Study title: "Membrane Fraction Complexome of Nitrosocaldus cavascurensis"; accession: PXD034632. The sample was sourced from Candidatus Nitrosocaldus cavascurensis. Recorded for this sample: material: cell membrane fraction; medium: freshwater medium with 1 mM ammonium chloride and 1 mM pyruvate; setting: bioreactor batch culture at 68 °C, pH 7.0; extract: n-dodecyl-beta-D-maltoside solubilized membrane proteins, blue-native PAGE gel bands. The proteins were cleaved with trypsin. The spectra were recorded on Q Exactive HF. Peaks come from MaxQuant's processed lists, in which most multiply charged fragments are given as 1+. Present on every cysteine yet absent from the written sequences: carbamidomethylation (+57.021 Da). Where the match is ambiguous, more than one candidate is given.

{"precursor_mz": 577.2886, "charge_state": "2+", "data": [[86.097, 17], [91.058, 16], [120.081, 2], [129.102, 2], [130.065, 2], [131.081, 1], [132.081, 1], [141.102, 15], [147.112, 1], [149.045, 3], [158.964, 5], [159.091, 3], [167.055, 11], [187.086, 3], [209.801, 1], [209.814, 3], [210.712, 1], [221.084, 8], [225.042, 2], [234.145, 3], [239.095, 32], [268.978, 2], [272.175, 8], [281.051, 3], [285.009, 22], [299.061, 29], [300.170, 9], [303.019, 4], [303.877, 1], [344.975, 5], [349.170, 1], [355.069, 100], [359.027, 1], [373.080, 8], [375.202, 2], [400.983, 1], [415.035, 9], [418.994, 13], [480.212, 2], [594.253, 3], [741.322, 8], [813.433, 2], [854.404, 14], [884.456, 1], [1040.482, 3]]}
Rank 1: IWLFNMDSK (0.99)
Molecular formula: C54H80N12O14S | Precursor error: -1.0 ppm | Explained intensity: 20% | Bond coverage: 8 of 8 | Organism: Candidatus Nitrosocaldus | Measured neutral mass: 1152.563 Da | Order not fixed by the main ion series: none
What each peak is: y1 147.112, y2 234.145, y3 349.170, y4 480.212, y5 594.253, y6 741.322, y7 854.404, y8 1040.482, b2 300.170, y1-H2O 129.102, a2 272.175, imm. L/I 86.097, imm. F 120.081, imm. W 159.091